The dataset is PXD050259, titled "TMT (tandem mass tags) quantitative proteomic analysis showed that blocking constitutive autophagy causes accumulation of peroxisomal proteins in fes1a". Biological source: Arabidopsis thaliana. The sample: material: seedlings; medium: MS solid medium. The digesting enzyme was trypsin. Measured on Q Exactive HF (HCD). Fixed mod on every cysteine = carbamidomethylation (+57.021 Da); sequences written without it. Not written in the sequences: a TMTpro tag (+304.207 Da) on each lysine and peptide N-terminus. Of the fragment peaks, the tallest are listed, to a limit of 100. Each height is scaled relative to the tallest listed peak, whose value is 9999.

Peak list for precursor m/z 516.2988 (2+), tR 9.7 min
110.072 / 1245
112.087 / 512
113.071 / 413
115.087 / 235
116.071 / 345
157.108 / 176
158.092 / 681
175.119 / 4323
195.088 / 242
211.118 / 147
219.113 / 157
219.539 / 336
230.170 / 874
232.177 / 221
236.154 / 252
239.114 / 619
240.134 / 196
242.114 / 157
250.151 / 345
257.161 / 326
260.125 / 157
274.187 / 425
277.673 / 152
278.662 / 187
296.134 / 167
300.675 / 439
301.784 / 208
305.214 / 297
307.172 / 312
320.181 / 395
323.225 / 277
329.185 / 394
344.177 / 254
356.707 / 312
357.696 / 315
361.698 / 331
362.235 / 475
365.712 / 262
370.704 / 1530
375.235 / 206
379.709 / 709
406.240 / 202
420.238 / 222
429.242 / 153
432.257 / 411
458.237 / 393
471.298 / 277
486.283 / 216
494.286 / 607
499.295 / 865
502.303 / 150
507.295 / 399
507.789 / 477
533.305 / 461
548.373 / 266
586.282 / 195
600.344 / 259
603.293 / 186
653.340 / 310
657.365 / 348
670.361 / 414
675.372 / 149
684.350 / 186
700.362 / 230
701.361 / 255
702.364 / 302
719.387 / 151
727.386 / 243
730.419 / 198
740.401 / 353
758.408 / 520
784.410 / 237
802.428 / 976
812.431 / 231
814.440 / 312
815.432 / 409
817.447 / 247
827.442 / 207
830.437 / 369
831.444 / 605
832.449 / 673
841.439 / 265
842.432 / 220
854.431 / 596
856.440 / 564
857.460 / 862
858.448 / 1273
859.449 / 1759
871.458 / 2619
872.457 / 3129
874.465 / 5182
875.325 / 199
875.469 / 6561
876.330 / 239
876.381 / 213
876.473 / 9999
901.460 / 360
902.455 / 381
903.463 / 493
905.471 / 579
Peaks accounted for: imm(H) = 110.072; imm(R-NH3) = 112.087; y1-H2O = 157.108; y1-NH3 = 158.092; y1 = 175.119; int TGT-H2O = 242.114; y2-NH3 = 257.161; int TGT = 260.125; y2 = 274.187; int HTG = 296.134; cleaved tag = 305.214; b4-H2O++ = 320.181; b4++ = 329.185; b1 = 362.235; b5-H2O++ = 370.704; y3 = 375.235; b5++ = 379.709; b6-H2O++ = 420.238; b6++ = 429.242; y4 = 432.257; a2 = 471.298; b2 = 499.295; parent-H2O++ = 507.295; parent-NH3++ = 507.789; y5 = 533.305; b3 = 600.344; y6-NH3 = 653.340; b4 = 657.365; y6 = 670.361; a5 = 730.419; b5-H2O = 740.401; b5 = 758.408
Match: GHTGTVR (confident)
Bond coverage: 6 of 6
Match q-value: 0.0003
Neutral mass: 1030.583 Da
Stretches of unproven order: none